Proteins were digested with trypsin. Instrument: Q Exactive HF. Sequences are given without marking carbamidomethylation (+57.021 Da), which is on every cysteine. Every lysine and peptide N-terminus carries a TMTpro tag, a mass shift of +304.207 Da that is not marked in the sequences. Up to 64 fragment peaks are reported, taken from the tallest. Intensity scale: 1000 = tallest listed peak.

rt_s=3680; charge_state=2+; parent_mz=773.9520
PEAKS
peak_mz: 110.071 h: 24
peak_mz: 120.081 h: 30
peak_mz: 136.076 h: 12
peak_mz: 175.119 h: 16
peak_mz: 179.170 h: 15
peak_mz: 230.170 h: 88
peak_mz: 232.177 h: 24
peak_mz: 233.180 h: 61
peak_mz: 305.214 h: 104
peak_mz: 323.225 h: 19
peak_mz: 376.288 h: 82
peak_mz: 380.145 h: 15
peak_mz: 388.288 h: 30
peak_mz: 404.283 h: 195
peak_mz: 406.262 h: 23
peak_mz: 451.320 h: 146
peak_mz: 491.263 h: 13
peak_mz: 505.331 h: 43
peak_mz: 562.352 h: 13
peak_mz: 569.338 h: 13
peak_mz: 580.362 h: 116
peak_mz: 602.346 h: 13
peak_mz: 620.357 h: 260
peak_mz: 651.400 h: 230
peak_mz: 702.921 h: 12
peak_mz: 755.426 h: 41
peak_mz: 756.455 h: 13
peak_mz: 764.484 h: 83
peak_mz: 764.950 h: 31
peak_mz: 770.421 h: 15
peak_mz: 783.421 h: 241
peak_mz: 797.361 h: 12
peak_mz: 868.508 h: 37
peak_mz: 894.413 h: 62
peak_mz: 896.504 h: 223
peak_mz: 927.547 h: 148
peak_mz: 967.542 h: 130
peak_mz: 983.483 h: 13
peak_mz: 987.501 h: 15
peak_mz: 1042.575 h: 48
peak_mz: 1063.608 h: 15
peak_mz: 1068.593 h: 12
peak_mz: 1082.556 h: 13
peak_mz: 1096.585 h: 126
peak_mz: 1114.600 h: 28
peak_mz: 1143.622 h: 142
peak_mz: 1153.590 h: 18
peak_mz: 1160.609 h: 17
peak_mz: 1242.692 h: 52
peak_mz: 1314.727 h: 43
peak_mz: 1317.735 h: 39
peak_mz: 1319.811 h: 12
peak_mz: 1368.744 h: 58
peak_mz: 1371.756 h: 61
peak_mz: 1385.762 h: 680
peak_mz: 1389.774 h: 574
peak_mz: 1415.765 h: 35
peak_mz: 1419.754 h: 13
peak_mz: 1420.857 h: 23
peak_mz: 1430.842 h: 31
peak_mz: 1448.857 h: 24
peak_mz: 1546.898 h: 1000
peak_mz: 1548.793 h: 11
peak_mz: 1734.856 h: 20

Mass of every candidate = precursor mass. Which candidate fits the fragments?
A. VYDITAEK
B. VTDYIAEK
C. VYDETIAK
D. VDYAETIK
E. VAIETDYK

The answer is B. A count of matched b and y ions gives 8 for A, 14 for B, 4 for C, 5 for D and 4 for E.

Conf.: very strong, 99%
Ions assigned: 136.076 -> Imm-Y, 305.214 -> tag ion, 376.288 -> a1, 380.145 -> internal TDY, 404.283 -> b1, 451.320 -> y1, 505.331 -> b2, 562.352 -> y2-H2O, 580.362 -> y2, 602.346 -> b3-H2O, 620.357 -> b3, 651.400 -> y3, 755.426 -> a4, 764.484 -> y4, 764.950 -> prec-H2O++, 783.421 -> b4, 868.508 -> a5, 896.504 -> b5, 927.547 -> y5, 967.542 -> b6, 1042.575 -> y6, 1068.593 -> a7, 1096.585 -> b7, 1143.622 -> y7, 1546.898 -> prec